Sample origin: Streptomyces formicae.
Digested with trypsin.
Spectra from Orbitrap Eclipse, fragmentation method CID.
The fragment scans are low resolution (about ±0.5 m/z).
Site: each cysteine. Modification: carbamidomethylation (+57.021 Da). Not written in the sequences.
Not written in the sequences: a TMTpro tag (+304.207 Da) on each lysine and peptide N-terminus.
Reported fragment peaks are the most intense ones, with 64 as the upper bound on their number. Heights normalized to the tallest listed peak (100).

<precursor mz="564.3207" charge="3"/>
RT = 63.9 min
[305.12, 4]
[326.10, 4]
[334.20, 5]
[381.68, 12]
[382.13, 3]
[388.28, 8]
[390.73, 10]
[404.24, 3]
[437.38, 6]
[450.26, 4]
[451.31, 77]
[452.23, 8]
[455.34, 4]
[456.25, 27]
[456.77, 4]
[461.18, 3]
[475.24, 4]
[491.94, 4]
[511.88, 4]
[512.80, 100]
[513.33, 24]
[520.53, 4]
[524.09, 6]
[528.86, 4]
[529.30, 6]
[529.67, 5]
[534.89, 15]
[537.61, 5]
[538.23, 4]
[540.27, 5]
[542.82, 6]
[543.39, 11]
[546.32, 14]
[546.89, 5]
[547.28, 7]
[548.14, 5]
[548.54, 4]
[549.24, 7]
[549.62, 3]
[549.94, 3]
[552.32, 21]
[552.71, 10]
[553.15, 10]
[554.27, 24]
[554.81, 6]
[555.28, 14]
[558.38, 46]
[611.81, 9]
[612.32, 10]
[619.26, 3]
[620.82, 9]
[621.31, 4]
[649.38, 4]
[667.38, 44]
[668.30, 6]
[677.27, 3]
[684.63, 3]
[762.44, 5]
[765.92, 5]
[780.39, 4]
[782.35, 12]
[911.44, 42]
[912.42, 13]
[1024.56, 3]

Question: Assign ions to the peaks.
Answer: 451.31 y1+ +K, 667.38 y3+ +TD, 780.39 y4+ +L, 390.73 y4++, 455.34 y5++ +E, 404.24 b1+ +V, 475.24 b2+ +A, 619.26 b4+ +SG, 782.35 b5+ +Y, 911.44 b6+ +E, 456.25 b6++, 1024.56 b7+ +L, 512.80 b7++, 620.82 b9++ +TD, 649.38 y3-H2O+, 762.44 y4-H2O+, 554.27 b8-H2O++, 611.81 b9-H2O++, 558.38 p-H2O+++, 452.23 y1+ isotope, 668.30 y3+ isotope, 912.42 b6+ isotope

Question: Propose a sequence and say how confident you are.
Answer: VASGYELTDK (firm)